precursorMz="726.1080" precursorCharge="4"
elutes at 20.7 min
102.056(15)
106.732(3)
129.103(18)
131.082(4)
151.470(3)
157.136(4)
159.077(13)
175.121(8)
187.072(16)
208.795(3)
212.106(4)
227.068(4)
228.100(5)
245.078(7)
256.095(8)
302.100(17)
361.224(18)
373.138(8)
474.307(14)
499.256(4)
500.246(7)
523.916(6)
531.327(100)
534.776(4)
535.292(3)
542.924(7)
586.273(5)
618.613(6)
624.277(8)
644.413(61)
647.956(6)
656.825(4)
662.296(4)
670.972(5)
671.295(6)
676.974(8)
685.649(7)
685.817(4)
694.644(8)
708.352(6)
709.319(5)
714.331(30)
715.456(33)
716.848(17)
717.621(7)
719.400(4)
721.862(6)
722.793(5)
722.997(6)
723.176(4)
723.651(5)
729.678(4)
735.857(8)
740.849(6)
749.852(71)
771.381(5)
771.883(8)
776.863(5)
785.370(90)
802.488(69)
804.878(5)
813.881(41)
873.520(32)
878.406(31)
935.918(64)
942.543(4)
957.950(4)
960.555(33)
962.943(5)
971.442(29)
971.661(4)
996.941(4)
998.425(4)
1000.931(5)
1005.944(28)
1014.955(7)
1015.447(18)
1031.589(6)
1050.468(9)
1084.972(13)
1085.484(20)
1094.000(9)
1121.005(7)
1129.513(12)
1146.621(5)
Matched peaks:
y1: 175.121
y3: 361.224
y4: 474.307
y5: 531.327
y6: 644.413
y7: 715.456
y8: 802.488
y9: 873.520
y10: 960.555
y11: 1031.589
y12: 1146.621
b11++: 534.776
b13++: 656.825
b14++: 714.331
b15++: 749.852
b15+++: 500.246
b16++: 785.370
b16+++: 523.916
b17++: 813.881
b17+++: 542.924
b18++: 878.406
b19++: 935.918
b19+++: 624.277
b20++: 971.442
b20+++: 647.956
b21++: 1014.955
b21+++: 676.974
b22++: 1050.468
b23++: 1094.000
b24++: 1129.513
y10-H2O: 942.543
b15-H2O++: 740.849
b16-NH3++: 776.863
b17-H2O++: 804.878
b21-H2O++: 1005.944
b23-H2O++: 1084.972
b23-NH3++: 1085.484
b24-NH3++: 1121.005
precursor-NH3++++: 721.862
internal AS-CO: 131.082
internal AS: 159.077
internal DA: 187.072
internal DE-H2O: 227.068
internal DE: 245.078
internal GDE: 302.100
internal DDAA: 373.138
Imm-E: 102.056
Proposed sequence: KLAQGGRGQGDEDDAAGEDASASALGLSVR
Certainty: 0.99
Other possibilities: -
Error: +5.8 ppm

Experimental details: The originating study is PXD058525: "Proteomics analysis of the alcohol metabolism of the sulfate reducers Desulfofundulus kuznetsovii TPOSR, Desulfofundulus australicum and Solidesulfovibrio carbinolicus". Sample conditions: material: cells; genotype: wild type; treatment: electron donor: ethanol; dose: 20 mM; medium: sulfate basal medium with cobalt and vitamin B12; time: mid-exponential phase. Peptides were produced with trypsin as the protease. Spectra from Orbitrap Exploris 480, fragmentation method HCD.